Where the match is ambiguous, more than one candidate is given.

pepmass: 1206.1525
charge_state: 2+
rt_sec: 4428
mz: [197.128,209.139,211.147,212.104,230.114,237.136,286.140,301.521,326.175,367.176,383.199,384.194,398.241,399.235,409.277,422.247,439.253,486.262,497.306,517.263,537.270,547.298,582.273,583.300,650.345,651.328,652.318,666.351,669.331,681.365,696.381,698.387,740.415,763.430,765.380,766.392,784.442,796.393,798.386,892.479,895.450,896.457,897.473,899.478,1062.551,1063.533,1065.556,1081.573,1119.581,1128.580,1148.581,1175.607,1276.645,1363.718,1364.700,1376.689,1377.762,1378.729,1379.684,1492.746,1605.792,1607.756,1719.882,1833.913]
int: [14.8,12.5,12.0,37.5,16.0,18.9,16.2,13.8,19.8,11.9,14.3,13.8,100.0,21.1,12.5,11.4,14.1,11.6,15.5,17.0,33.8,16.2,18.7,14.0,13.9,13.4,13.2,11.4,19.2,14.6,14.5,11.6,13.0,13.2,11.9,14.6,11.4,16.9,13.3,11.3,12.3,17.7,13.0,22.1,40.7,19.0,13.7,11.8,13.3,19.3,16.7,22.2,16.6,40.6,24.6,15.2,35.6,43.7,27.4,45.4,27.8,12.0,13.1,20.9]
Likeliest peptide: GVPNPIDLLESTLYESSVVPGPK
Reliability: 0.90
Modifications: none
Explained intensity: 28%
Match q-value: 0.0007
Species: Homo sapiens
Precursor neutral mass: 2410.290 Da
Assignments: 398.241 [y4] | 439.253 [int PIDL] | 497.306 [y5] | 650.345 [int PNPIDL] | 899.478 [y9] | 1062.551 [y10] | 1119.581 [y21-NH3++] | 1175.607 [y11] | 1363.718 [y13] | 1492.746 [y14] | 1833.913 [y17]

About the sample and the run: Source species: Homo sapiens. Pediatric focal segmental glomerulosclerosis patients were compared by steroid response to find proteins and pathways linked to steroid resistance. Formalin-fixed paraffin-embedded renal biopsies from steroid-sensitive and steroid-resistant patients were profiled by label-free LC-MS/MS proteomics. The sample: material: kidney biopsy, formalin-fixed paraffin-embedded; clinical group: focal segmental glomerulosclerosis (children). The proteins were cleaved with trypsin. The mass spectrometer used was Q Exactive HF, with HCD as the fragmentation method.